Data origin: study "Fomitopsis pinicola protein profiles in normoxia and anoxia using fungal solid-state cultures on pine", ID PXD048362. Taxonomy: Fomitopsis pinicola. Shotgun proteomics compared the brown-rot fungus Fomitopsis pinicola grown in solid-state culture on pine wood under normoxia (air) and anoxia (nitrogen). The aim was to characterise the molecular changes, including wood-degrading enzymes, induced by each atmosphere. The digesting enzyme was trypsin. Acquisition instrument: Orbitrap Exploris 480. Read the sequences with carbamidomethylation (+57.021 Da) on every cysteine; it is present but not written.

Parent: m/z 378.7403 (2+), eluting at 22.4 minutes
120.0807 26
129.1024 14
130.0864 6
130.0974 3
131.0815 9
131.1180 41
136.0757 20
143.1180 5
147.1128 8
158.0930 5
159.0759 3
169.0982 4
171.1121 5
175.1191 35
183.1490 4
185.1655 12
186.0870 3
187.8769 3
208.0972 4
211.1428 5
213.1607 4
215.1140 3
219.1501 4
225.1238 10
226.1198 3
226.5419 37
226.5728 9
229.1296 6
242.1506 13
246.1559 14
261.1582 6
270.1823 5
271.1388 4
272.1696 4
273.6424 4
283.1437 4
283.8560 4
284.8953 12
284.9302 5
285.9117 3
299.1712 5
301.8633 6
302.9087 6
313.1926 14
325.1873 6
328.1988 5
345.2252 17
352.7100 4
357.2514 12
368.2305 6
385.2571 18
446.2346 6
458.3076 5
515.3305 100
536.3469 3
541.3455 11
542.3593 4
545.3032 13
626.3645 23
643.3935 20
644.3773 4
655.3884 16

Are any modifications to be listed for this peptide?
No.

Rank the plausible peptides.
* LQGIVAR	99%

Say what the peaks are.
515.33	y5
175.12	y1
626.36	y6-NH3
643.39	y6
345.23	y3
246.16	y2
242.15	b2
225.12	b2-NH3
229.13	y2-NH3
299.17	b3
270.18	internal GIV
328.20	y3-NH3
158.09	y1-NH3
458.31	y4
Probable second peptide in the scan: VNGVPLR, 2+, precursor 377.73. Ions: b3 271.14, y3 385.26, y5 541.35, y6 655.39